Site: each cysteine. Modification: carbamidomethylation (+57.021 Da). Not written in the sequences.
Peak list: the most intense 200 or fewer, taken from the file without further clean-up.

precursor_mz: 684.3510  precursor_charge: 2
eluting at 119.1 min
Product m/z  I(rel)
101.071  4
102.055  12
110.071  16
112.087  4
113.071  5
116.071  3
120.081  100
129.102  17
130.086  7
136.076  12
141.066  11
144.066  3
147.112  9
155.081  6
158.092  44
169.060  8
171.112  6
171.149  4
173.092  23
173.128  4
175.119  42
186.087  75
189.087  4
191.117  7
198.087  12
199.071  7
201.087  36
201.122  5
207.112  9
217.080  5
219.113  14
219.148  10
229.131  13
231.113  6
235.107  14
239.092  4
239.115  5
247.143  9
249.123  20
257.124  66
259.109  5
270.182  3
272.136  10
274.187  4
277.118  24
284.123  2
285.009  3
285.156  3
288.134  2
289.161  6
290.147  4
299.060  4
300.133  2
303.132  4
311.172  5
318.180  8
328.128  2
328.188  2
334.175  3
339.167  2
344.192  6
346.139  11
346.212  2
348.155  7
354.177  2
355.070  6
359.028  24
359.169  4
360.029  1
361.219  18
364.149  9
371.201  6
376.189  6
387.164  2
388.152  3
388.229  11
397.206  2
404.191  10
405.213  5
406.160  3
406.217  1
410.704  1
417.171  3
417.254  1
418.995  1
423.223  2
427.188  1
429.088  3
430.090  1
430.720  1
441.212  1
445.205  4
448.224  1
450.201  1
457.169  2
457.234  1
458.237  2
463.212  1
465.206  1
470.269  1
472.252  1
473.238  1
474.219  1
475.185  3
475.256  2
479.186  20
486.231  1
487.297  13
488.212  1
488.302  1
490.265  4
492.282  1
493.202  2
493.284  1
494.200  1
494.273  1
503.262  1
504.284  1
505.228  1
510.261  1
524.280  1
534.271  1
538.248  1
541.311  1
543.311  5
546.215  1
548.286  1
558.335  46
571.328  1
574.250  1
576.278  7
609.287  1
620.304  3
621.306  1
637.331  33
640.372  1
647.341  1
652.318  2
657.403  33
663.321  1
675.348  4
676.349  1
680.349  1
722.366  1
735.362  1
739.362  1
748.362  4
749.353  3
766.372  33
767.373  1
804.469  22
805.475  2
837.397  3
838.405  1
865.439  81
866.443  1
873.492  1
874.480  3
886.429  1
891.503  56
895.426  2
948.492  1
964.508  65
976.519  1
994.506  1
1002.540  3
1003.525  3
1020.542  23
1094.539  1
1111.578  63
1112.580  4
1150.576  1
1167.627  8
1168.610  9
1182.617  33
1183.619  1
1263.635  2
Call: NAAFVVEFESVR - firm, 99%
Modified residues: none | Formula: C62H94N16O19 | Error: -0.5 ppm | Intensity explained: 58% | Backbone bonds with an ion: 10 of 11 | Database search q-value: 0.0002 | From protein: serine--tRNA ligase (G4VIZ9) | Residues: 119-130
Peaks accounted for: 175.119: y1; 274.187: y2; 361.219: y3; 490.265: y4; 637.331: y5; 766.372: y6; 865.439: y7; 964.508: y8; 1111.578: y9; 1182.617: y10; 186.087: b2; 257.124: b3; 404.191: b4; 503.262: b5; 344.192: y3-NH3; 472.252: y4-H2O; 473.238: y4-NH3; 620.304: y5-NH3; 748.362: y6-H2O; 169.060: b2-NH3; 239.115: b3-H2O; 387.164: b4-NH3; 486.231: b5-NH3; 158.092: a2; 229.131: a3; 675.348: precursor-H2O^2; 189.087: int ES-CO; 191.117: int AF-CO; 199.071: int ES-H2O; 217.080: int ES; 219.113: int AF; 219.148: int FV-CO; 247.143: int FV; 249.123: int EF-CO; 259.109: int EF-H2O; 277.118: int EF; 290.147: int AAF; 318.180: int AFV; 328.188: int VVE; 346.139: int FES-H2O; 346.212: int FVV; 364.149: int FES; 376.189: int VEF; 388.152: int EFE-H2O; 406.160: int EFE; 475.256: int FVVE; 505.228: int VEFE; 102.055: imm. E; 112.087: imm. R-NH3; 120.081: imm. F; 621.306: y5-NH3 M+1; 767.373: y6 M+1; 866.443: y7 M+1; 1112.580: y9 M+1; 1183.619: y10 M+1

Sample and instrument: The sample originates from Schistosoma mansoni. The sample: material: male head; time: adult, 45 days after mouse infection; sex: male. Proteolysis: trypsin.